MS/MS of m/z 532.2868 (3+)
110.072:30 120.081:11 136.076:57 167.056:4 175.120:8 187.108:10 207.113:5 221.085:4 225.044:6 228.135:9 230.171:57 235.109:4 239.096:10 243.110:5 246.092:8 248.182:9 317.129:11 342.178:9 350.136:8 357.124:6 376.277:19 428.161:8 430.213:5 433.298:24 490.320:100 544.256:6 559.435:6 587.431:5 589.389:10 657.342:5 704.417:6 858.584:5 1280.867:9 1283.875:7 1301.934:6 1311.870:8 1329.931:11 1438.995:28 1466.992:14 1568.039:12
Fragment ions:
y1 +K[+229.1629]	376.277
y2 +G	433.298
y3 +G	490.320
y4 +V	589.389
y5 +D	704.417
b2 +VQ	228.135
b3 +N	342.178
b5 +MA	544.256
b6 +L	657.342
internal-YA-28	207.113
internal-YA	235.109
internal-QN	243.110
internal-NM	246.092
internal-NMA	317.129
internal-YAD	350.136
internal-NMAL	430.213
Y immonium	136.076
tag ion	230.171
Top candidate: VQNMALYADVGGK[+229.1629]
Confidence in the match: almost certain
Could also be: -
Precursor error: -0.1 ppm
Backbone bonds with an ion: 9 of 12
Species: Homo sapiens
Precursor neutral mass: 1593.839 Da
Order taken from the database: V1-Q2, M4-A5, Y7-A8

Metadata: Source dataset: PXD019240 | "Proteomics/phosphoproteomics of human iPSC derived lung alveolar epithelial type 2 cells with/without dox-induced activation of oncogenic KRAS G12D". Organism: Homo sapiens. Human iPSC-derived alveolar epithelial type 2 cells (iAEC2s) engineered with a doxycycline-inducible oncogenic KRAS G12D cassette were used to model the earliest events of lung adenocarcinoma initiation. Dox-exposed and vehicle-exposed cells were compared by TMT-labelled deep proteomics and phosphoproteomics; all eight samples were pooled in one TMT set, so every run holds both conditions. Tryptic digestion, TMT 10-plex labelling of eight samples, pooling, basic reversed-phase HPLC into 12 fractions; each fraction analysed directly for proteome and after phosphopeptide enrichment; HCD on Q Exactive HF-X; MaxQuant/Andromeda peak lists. Sample details: strain: iPSC line with NKX2-1 GFP and SFTPC tdTomato reporters; material: iPSC-derived alveolar epithelial type 2 cells; genotype: doxycycline-inducible KRAS G12D in AAVS1; extract: whole proteome; tmt mix: doxycycline vs vehicle. Digestion enzyme: trypsin. Spectra were acquired on Q Exactive HF-X. Note that fragments of known charge are reported as if singly charged.